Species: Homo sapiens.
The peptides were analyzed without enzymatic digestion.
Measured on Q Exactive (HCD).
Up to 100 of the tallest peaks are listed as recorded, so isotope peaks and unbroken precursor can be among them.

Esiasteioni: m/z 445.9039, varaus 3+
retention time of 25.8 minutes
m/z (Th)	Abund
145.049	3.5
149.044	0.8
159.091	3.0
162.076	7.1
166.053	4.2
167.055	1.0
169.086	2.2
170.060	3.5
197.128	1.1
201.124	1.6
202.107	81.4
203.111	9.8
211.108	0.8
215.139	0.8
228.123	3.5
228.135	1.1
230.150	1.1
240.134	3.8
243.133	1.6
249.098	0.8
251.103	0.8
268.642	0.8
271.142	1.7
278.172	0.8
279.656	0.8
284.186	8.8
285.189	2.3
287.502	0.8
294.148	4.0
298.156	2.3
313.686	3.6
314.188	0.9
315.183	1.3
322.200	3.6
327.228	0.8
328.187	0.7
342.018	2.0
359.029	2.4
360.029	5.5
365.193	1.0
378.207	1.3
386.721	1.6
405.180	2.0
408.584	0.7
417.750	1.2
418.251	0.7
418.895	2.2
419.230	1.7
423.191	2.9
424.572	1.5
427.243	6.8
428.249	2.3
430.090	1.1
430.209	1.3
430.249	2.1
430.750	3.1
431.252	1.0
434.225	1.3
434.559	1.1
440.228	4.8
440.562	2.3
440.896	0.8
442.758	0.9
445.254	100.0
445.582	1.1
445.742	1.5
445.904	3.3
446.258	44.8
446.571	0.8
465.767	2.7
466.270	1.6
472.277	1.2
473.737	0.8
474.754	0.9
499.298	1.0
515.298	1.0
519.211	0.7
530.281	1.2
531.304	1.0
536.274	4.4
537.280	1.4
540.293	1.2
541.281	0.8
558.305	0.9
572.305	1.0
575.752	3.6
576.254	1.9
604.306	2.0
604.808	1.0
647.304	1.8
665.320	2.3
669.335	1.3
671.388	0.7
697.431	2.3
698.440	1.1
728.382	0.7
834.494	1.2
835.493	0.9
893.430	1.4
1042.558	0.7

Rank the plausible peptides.
- KWKDIELEKM(ox)	near certain, 99%

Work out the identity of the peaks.
166.05 y1
294.15 y2
423.19 y3
536.27 y4
268.64 y4++
665.32 y5
893.43 y7
604.31 y9++
315.18 b2
558.31 b4
279.66 b4++
671.39 b5
1042.56 b8
230.15 y2-CH4SO
405.18 y3-H2O
472.28 y4-CH4SO
647.30 y5-H2O
572.31 y9-CH4SO++
298.16 b2-NH3
540.29 b4-H2O
541.28 b4-NH3
271.14 b4-NH3++
424.57 p-CH4SO+++
440.23 p-NH3+++
445.90 p+++
159.09 imm(W)
167.06 y1 M+1
440.56 p-NH3+++ M+1
440.90 p-NH3+++ M+2
537.28 y4 M+1
604.81 y9++ M+1

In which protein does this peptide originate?
ADP-ribosylation factor GTPase-activating protein 1 (ARFGAP1, Q8N6T3), residues 66 to 75.

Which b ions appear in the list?
b2, b4, b5 and b8.

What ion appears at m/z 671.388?
The m/z 671.388 peak is b5, meaning the first 5 residues (KWKDI), charge 1+.

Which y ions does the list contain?
y1, y2, y3, y4, y5, y7 and y9.